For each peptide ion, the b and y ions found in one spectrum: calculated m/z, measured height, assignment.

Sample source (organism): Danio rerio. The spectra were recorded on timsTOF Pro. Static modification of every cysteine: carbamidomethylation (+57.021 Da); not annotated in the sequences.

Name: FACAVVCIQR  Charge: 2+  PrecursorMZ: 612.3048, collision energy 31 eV
219.1128 40 b2
303.1775 15 y2
379.1435 91 b3
416.2616 35 y3
450.1806 41 b4
549.2490 38 b5
576.2922 94 y4
648.3174 19 b6
675.3607 100 y5
774.4291 36 y6
845.4662 19 y7
921.4321 13 b8
1005.4968 26 y8

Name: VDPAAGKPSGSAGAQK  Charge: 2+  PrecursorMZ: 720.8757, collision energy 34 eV
312.1554 92 b3
383.1925 53 b4
403.2299 66 y4
454.2296 59 b5
474.2671 34 y5
511.2511 17 b6
561.2991 94 y6
639.3461 64 b7
705.3526 42 y8
802.4053 64 y9
823.4308 67 b9
930.5003 56 y10
987.5218 100 y11
1058.5590 91 y12
1129.5961 30 y13
1166.5801 47 b14

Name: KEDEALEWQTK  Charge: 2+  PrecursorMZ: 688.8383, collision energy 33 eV
248.1605 76 y2
258.1448 58 b2
373.1718 27 b3
376.2191 44 y3
502.2144 80 b4
562.2984 58 y4
573.2515 82 b5
686.3356 58 b6
691.3409 76 y5
804.4250 20 y6
815.3781 89 b7
875.4622 53 y7
1001.4575 64 b8
1004.5048 100 y8
1119.5317 51 y9
1129.5160 47 b9

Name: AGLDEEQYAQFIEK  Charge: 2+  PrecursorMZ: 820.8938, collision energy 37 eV
242.1499 32 b3
276.1554 30 y2
357.1768 25 b4
389.2395 48 y3
486.2195 82 b5
536.3079 49 y4
615.2620 30 b6
664.3665 68 y5
735.4036 100 y6
743.3206 32 b7
898.4669 45 y7
906.3840 43 b8
977.4211 25 b9
1026.5255 29 y8
1105.4796 8 b10
1155.5681 14 y9
1252.5481 19 b11
1284.6107 21 y10
1399.6376 35 y11

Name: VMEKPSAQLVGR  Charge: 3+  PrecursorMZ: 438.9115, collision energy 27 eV
232.1404 51 y2
331.2088 51 y3
414.2403 71 y8++
444.2929 41 y4
478.2878 49 y9++
572.3515 24 y5
608.3293 36 y11++
643.3886 51 y6
672.3385 32 b6
730.4206 67 y7
743.3756 10 b7
827.4734 100 y8
871.4342 23 b8
955.5684 20 y9

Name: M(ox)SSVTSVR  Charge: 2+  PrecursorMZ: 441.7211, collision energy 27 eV
235.0747 15 b2
274.1874 25 y2
322.1067 25 b3
361.2194 88 y3
421.1751 4 b4
462.2671 100 y4
522.2228 14 b5
561.3355 22 y5
648.3675 11 y6
735.3995 14 y7

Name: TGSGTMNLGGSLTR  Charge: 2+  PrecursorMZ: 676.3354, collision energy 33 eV
476.2827 73 y4
533.3042 38 y5
535.2181 100 b6
590.3256 43 y6
703.4097 41 y7
817.4526 96 y8
948.4931 64 y9
1049.5408 96 y10
1106.5623 91 y11